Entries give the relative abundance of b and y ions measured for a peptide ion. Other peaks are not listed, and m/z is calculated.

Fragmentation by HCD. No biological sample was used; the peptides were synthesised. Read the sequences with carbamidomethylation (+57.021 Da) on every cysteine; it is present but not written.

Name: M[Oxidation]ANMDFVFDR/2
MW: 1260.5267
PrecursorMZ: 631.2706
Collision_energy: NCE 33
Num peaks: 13
175.119 93 y1+
219.080 64 b2+
290.146 17 y2+
333.123 33 b3+
437.214 54 y3+
464.163 8 b4+
536.283 45 y4+
579.190 5 b5+
683.351 92 y5+
798.378 80 y6+
929.419 82 y7+
1043.462 100 y8+
1114.499 37 y9+

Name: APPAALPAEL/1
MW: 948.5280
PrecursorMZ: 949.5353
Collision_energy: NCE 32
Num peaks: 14
169.097 19 b2+
261.145 4 y2+
266.150 20 b3+
332.182 2 y3+
337.187 37 b4+
408.224 51 b5+
429.234 40 y4+
521.308 100 b6+
542.318 13 y5+
618.361 3 b7+
689.398 3 b8+
781.445 4 y8+
818.441 7 b9+
878.498 10 y9+

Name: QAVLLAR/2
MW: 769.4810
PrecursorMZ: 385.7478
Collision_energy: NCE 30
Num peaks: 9
175.119 46 y1+
200.103 10 b2+
236.666 6 y4++
246.156 40 y2+
299.171 5 b3+
359.240 74 y3+
472.324 100 y4+
571.393 80 y5+
642.430 18 y6+

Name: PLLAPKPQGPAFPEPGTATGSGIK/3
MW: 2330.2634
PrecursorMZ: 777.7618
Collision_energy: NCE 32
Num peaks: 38
147.113 13 y1+
211.144 50 b2+
260.197 4 y2+
317.218 3 y3+
324.228 26 b3+
395.265 19 b4+
404.250 2 y4+
444.743 30 y10++
461.272 6 y5+
535.821 7 b11++
557.791 8 y12++
562.320 13 y6+
609.356 4 b12++
620.413 2 b6+
631.325 6 y13++
633.357 8 y7+
657.882 2 b13++
715.370 2 y15++
734.404 6 y8+
743.880 2 y16++
791.426 10 y9+
845.524 2 b8+
856.436 12 y18++
888.479 100 y10+
902.546 4 b9+
920.484 4 y19++
969.010 10 y20++
1004.529 9 y21++
1017.521 8 y11+
1061.071 7 y22++
1070.636 11 b11+
1114.574 49 y12+
1117.613 3 y23++
1217.704 16 b12+
1261.642 4 y13+
1443.799 4 b14+
1486.754 3 y16+
1711.865 2 y18+

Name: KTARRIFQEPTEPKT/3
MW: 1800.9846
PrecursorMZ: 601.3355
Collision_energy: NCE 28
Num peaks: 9
120.066 1 y1+
248.160 2 y2+
345.213 12 y3+
565.825 4 b9++
664.875 6 b11++
729.397 100 b12++
777.923 6 b13++
786.928 2 y13++
841.970 3 b14++

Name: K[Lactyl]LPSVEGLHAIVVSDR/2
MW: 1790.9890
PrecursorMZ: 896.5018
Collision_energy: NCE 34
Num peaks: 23
175.119 27 y1+
314.207 15 b2+
377.178 8 y3+
411.260 4 b3+
448.751 4 y8++
448.758 4 b8++
476.246 12 y4+
533.804 4 y10++
575.315 14 y5+
598.325 6 y11++
647.859 6 y12++
688.399 12 y6+
691.375 6 y13++
739.902 100 y14++
759.436 26 y7+
796.444 4 y15++
896.495 31 y8+
1009.579 7 y9+
1066.600 32 y10+
1195.643 38 y11+
1294.711 8 y12+
1381.743 14 y13+
1478.796 89 y14+

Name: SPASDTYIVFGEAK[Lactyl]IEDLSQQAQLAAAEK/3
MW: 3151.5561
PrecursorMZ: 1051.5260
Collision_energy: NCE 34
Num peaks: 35
147.113 30 y1+
185.092 11 b2+
256.129 17 b3+
276.155 31 y2+
343.161 16 b4+
347.193 72 y3+
418.230 93 y4+
458.188 25 b5+
489.267 82 y5+
559.236 20 b6+
602.351 56 y6+
722.299 45 b7+
730.409 38 y7+
769.872 3 b14++
801.446 73 y8+
826.414 4 b15++
835.383 71 b8+
929.505 55 y9+
934.452 76 b9+
1057.564 36 y10+
1081.520 27 b10+
1138.542 10 b11+
1144.596 100 y11+
1176.566 2 b21++
1257.680 23 y12+
1267.584 21 b12+
1338.621 34 b13+
1372.707 36 y13+
1484.743 12 y27++
1501.749 46 y14+
1503.733 13 b28++
1538.737 11 b14+
1614.833 18 y15+
1651.821 3 b15+
1814.949 2 y16+

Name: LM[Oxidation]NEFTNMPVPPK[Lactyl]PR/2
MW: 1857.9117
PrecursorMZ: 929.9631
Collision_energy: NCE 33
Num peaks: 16
175.119 21 y1+
261.127 12 b2+
272.172 15 y2+
375.170 26 b3+
504.212 10 b4+
569.341 6 y4+
666.393 100 y5+
862.515 81 y7+
866.371 3 b7+
993.555 14 y8+
997.412 3 b8+
1107.598 20 y9+
1208.646 26 y10+
1355.714 17 y11+
1484.757 6 y12+
1598.800 10 y13+